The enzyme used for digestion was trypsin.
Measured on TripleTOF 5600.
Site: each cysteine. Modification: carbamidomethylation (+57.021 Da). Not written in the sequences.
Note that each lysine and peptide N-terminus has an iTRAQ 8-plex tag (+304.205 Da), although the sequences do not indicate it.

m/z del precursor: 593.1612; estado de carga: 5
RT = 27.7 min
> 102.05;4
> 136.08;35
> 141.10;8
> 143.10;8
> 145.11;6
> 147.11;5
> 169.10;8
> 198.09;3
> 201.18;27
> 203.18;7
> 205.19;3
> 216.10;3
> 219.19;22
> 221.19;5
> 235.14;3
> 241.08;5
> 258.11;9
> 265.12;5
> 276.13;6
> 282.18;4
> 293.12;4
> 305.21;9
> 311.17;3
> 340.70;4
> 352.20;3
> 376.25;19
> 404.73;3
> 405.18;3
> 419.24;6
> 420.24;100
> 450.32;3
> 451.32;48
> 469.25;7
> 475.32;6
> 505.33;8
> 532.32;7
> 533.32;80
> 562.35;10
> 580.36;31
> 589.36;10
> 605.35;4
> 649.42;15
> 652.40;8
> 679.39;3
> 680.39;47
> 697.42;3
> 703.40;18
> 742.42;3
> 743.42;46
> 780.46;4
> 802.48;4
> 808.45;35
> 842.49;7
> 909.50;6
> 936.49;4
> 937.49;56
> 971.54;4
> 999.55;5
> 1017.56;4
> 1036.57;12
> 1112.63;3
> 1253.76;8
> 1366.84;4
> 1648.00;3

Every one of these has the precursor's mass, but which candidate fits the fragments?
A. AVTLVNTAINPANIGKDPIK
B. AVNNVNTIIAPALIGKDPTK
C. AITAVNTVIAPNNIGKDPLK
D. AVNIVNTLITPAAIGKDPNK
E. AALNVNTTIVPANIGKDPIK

Candidate B: AVNNVNTIIAPALIGKDPTK.

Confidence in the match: 99%
Peak assignments: y1 at 451.32 | b1 at 376.25 | b4 at 703.40 | y3 at 649.42 | b3 at 589.36 | tag ion at 305.21 | y6 at 1253.76 | b2 at 475.32 | b7-H2O at 999.55 | y7 at 1366.84 | b7 at 1017.56 | b5 at 802.48 | b8-H2O at 1112.63 | y10 at 1648.00
Probably mixed in: DIFQEVYEK/3 at m/z 593.66, with b2 at 533.32 | y2 at 580.36 | b3 at 680.39 | y3 at 743.42 | b4 at 808.45 | y4 at 842.49 | b5 at 937.49 | y5 at 971.54 | b6 at 1036.57